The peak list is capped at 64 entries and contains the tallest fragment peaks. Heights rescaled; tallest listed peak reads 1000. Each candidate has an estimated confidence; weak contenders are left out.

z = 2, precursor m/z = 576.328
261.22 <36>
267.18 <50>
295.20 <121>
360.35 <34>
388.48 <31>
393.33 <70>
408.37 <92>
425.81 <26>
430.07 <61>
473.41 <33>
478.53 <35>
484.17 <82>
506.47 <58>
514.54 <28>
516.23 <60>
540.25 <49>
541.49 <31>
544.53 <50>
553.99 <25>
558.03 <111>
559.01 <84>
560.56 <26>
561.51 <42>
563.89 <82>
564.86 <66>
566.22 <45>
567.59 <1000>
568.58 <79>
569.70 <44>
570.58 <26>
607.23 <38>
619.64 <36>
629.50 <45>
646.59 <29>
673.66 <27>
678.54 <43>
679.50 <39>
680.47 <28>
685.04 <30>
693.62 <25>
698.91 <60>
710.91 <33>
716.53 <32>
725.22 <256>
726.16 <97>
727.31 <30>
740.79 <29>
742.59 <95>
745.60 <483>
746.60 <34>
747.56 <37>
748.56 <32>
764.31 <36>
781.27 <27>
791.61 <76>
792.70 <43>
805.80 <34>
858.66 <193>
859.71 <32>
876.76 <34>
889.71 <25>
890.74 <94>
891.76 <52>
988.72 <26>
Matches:
1. QFEQLIFVK, 98%
Chemical formula: C56H86N12O14; Monoisotopic mass: 1150.6386 Da; Intensity explained: 26%
Matched peaks: {"y3": 393.33, "y4": 506.47, "y6": 747.56, "b4-NH3": 516.23, "prec-H2O^2": 567.59}

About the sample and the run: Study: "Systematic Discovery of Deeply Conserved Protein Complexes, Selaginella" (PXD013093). The origin of the sample is Selaginella moellendorffii. The sample: run type: fraction series; material: green tissue; extract: native protein extract, size exclusion chromatography; fraction: SEC fraction 04. The peptides result from digestion with trypsin. The instrument used was Orbitrap Fusion Lumos. Low-resolution MS/MS; allow 0.5 m/z on fragment masses.